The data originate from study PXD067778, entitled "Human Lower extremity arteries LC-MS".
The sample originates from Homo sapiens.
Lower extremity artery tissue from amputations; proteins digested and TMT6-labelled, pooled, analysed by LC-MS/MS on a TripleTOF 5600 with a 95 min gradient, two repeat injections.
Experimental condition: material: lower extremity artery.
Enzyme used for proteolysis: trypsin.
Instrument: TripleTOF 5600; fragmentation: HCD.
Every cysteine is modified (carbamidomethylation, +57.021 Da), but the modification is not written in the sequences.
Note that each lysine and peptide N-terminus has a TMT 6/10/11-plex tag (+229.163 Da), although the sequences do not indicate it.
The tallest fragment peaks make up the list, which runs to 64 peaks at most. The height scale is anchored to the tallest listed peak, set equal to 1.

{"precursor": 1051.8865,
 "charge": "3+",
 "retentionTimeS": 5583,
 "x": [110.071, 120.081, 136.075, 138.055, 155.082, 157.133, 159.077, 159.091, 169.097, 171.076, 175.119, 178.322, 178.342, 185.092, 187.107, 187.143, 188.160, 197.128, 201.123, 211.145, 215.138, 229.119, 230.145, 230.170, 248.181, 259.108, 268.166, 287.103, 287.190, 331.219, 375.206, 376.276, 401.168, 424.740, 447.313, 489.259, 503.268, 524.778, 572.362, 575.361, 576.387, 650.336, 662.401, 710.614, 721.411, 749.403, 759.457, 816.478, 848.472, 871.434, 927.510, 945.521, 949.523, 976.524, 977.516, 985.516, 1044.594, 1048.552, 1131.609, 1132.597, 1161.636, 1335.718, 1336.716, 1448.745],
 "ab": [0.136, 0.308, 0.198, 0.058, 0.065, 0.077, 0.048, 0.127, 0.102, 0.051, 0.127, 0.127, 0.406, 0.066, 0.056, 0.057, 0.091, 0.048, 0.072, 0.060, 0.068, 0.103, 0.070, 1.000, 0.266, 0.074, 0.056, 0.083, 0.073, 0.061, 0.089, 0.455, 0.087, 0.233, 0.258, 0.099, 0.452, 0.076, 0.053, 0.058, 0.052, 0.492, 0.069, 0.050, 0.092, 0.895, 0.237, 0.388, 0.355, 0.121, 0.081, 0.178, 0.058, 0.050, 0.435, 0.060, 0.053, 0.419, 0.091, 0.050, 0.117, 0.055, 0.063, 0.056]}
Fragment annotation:
mz,ion
120.081,imm. F
155.082,internal GP
159.077,internal GT
169.097,internal SV-H2O
185.092,internal PS
187.107,internal SV
187.143,internal TL-CO
197.128,internal TL-H2O
201.123,internal VE-CO
215.138,internal TL
229.119,internal VE
230.170,intact tag
376.276,y1
401.168,internal IGDD
447.313,y2
503.268,b3
650.336,b4
662.401,y4
721.411,a5
749.403,b5
759.457,y5
816.478,y6
848.472,b6
927.510,y7-H2O
945.521,y7
949.523,a7
977.516,b7
1044.594,y8
1048.552,b8
1161.636,b9
1335.718,y11
1336.716,y11 isotope
Suggested sequence: SADFVVEAIGDDVGTLGFSVEGPSQAK
Reliability: 99%
Theoretical neutral mass: 3152.6283 Da
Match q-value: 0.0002
Protein match: Filamin-A (FLNA, P21333)
Order not fixed by the main ion series: S1-D3, G10-L16, G17-S19, S24-Q25